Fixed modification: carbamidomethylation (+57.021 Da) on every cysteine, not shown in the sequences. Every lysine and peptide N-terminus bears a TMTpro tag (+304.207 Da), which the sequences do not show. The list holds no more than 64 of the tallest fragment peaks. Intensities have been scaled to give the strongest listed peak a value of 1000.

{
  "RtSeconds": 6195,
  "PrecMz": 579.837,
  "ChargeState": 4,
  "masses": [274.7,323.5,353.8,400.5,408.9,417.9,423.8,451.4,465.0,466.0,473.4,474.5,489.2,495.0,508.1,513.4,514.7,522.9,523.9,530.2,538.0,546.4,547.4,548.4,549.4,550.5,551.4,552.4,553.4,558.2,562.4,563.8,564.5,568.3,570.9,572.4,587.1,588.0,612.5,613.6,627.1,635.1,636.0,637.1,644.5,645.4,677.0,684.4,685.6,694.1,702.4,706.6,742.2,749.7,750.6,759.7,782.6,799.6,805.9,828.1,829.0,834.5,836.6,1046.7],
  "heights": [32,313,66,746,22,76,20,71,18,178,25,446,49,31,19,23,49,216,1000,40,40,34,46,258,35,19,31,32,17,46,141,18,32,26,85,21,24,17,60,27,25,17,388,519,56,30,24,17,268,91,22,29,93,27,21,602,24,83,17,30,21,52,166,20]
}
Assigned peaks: y1 451.4 | y2 548.4 | y3 2+ 323.5 | y4 702.4 | y5 799.6 | y5 2+ 400.5 | y6 2+ 466.0 | y7 2+ 522.9 | y9 2+ 636.0 | y10 2+ 685.6 | y11 2+ 742.2 | b5 834.5 | b6 2+ 474.5 | b7 1046.7 | b7 2+ 523.9 | b9 2+ 637.1 | b10 2+ 694.1 | b11 2+ 759.7 | b13 2+ 836.6 | y5-NH3 782.6 | y2 M+1 549.4
Possible sequences:
1. SQDAQLVLLNMPGPPK (99%)
PTMs: only the fixed ones
Molecular formula: C91[13C]14H176N22[15N]4O29S
Monoisotopic mass: 2315.3168 Da
Backbone bonds with an ion: 10 of 15
Organism: Homo sapiens
Precursor neutral mass: 2315.319 Da
Order taken from the database: S1-Q5

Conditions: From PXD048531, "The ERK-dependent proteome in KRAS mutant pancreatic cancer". Sampled organism(s): Homo sapiens. Experimental condition: material: cultured cells; health: pancreatic ductal adenocarcinoma (KRAS mutant); extract: total peptides (global proteome); multiplexed conditions: SCH772984 1 uM vs vehicle (DMSO), 1 h and 24 h; fraction: 16. Protease for the digest: trypsin. Fragmentation was carried out by CID, with Orbitrap Fusion Lumos as the instrument. Expect fragment mass errors of up to 0.5 m/z.